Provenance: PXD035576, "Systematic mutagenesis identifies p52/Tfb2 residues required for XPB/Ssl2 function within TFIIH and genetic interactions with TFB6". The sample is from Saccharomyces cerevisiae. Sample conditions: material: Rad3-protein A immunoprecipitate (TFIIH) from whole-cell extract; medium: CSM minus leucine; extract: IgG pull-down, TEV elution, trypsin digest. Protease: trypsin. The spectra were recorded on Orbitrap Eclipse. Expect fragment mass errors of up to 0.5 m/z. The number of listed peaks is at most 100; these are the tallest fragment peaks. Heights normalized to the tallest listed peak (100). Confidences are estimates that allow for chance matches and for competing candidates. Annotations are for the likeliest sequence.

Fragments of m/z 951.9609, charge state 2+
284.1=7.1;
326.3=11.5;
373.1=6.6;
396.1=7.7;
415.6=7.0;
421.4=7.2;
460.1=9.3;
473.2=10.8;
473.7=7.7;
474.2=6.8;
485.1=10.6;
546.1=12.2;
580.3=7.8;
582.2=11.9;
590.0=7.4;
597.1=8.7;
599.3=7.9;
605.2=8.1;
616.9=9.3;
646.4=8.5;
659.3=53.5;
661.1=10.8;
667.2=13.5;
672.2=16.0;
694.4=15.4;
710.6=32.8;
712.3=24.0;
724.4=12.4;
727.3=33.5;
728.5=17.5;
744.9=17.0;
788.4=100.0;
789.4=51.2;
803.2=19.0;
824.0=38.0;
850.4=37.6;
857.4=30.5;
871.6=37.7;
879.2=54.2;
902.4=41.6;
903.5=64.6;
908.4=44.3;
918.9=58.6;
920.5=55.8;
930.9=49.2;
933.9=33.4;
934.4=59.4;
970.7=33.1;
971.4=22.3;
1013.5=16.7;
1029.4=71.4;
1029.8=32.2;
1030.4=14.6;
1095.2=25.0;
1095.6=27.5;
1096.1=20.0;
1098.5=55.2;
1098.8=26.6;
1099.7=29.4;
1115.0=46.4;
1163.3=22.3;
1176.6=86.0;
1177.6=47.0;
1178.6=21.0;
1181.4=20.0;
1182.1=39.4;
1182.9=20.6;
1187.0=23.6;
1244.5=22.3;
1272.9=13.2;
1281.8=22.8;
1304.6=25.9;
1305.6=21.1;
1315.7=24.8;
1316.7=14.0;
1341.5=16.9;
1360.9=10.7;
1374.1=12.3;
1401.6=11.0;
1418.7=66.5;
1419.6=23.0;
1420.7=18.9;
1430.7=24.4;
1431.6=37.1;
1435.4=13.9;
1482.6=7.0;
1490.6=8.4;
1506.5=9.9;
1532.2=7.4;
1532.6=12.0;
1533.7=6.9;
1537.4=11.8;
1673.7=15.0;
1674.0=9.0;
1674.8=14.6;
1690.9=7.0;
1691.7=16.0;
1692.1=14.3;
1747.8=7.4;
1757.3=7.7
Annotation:
326.3 → y3 +IGH
473.2 → y4 +F
659.3 → y6 +AD
788.4 → y7 +E
1029.4 → y9 +QI
1176.6 → y10 +F
1304.6 → y11 +Q
1418.7 → y12 +N
599.3 → b5
727.3 → b6 +Q
1244.5 → b10
1315.7 → b11 +A
1430.7 → b12 +D
1690.9 → b14 +FI
1747.8 → b15 +G
582.2 → b5-NH3
857.4 → b7-NH3
728.5 → b6+i
789.4 → y7+i
1177.6 → y10+i
1305.6 → y11+i
1316.7 → b11+i
1419.6 → y12+i
Proposed sequence: AWNLNQFQIEADFIGH (confidence 99%)
PTMs: none; Monoisotopic mass: 1901.9060 Da; Precursor mass error: +0.6 ppm; Matched intensity: 32%; Source protein: Small ribosomal subunit protein RACK1 (ASC1, P38011); Position in protein: 180-195; Protein's organism: Saccharomyces cerevisiae; Observed mass: 1901.907 Da